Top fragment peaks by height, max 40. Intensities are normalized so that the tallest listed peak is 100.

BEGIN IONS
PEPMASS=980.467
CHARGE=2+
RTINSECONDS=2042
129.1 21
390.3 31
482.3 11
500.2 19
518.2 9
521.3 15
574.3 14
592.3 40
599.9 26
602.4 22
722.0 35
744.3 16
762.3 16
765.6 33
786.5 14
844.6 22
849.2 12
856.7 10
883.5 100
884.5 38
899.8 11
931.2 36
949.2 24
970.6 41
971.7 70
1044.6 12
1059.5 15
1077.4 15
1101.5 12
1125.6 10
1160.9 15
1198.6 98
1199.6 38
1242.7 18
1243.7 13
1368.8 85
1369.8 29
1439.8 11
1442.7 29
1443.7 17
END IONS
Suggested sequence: GSQGTSPFPMSPPSPDSRK (99%)
Modified residues: none
Formula: C83H130N24O29S
Monoisotopic mass: 1958.9156 Da
Explained intensity: 67%
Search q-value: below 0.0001
Taxon: Mus musculus
Stretches of unproven order: G1-Q3, G4-T5, P7-F8, P13-S14, P15-D16, S17-K19
Peak identities:
| m/z | ion |
|---|---|
| 883.5 | y8 |
| 1198.6 | y11 |
| 971.7 | precursor-H2O 2+ |
| 970.6 | y9 |
| 884.5 | y8 M+1 |
| 1199.6 | y11 M+1 |
| 722.0 | y13 2+ |
| 765.6 | y14 2+ |
| 390.3 | y3 |
| 1442.7 | y13 |
| 599.9 | y11 2+ |
| 602.4 | y5 |
| 844.6 | y16 2+ |
| 129.1 | y1-H2O |
| 500.2 | b6-H2O |
| 1443.7 | y13 M+1 |
| 744.3 | b8-H2O |
| 762.3 | b8 |
| 1059.5 | b11-H2O |
| 1077.4 | b11 |
| 786.5 | y7 |
| 1101.5 | y10 |
| 518.2 | b6 |

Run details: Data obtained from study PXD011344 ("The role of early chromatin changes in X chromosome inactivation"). The sample originates from Mus musculus. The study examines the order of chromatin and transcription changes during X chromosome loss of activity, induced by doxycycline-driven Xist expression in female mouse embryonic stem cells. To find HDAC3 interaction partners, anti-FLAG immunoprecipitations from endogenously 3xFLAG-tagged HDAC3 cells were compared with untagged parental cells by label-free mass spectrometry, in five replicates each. The sample: strain: TX1072 female embryonic stem cell line or derived clone; material: embryonic stem cell nuclear extract; extract: anti-FLAG immunoprecipitation, on-bead digest. The proteins were cleaved with trypsin. The peptide ions were fragmented by HCD; the mass spectrometer was Orbitrap Fusion. Fragment masses are of low resolution, good to about 0.5 m/z.